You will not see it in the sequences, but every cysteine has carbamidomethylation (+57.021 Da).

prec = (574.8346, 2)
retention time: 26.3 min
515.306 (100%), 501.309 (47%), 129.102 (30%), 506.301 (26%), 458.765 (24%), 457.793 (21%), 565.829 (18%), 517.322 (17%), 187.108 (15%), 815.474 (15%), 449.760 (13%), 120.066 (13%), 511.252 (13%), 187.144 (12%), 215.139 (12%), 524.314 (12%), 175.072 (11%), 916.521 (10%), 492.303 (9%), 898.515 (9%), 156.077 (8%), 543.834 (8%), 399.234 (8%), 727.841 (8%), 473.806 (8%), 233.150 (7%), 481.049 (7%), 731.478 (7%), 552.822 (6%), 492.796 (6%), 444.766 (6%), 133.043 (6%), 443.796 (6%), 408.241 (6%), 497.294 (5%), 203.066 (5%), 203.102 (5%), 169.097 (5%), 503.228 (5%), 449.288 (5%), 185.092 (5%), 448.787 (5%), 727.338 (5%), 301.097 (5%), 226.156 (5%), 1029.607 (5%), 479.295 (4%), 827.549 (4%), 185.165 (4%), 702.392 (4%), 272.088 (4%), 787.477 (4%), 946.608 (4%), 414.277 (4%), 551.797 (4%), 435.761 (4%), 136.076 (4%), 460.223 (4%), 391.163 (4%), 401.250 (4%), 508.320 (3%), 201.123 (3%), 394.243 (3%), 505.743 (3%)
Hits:
#1 DSSKRKLTLT (confidence 99%)
Mods: none
Elemental formula: C48H89N15O17
Calculated mass: 1147.6561 Da
Precursor mass error: -1.3 ppm
Intensity explained: 51%
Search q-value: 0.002
Cleavage: one end was not made by the enzyme
Stretches of unproven order: S3-K4, R5-K6
Matched peaks:
ion	m/z
y1	120.066
a2	175.072
b2	203.066
y2-H2O	215.139
y2	233.150
b3-H2O	272.088
b7-H2O++	399.234
b7++	408.241
b8-H2O++	449.760
b8++	458.765
y8++	473.806
b9-H2O++	506.301
y9-H2O++	508.320
b9++	515.306
y9++	517.322
parent-H2O++	565.829
b6	702.392
y6	731.478
a7	787.477
b7	815.474
b8-H2O	898.515
b8	916.521
y8	946.608
b9	1029.607

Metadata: Protease for the digest: Asp-N. Instrument: Orbitrap Exploris 480, HCD.